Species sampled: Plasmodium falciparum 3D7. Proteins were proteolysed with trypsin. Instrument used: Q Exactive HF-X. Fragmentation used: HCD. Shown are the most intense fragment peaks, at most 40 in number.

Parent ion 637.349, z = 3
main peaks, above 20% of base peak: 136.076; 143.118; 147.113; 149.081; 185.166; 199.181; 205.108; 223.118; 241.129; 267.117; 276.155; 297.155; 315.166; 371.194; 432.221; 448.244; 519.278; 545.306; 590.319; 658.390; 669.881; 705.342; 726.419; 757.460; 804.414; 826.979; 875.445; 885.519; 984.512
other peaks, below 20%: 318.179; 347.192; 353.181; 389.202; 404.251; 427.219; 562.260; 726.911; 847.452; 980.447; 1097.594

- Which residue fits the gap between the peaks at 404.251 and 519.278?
  It works out to 115.027, which fits aspartate (D) (residue mass 115.027).

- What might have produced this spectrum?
  NGSSLLLQIHTQVDKEK
P(correct): 0.99
Competing matches: n/a

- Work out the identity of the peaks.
  147.113 is y1, 276.155 is y2, 404.251 is y3, 519.278 is y4, 726.419 is y12²⁺, 847.452 is y7, 984.512 is y8, 1097.594 is y9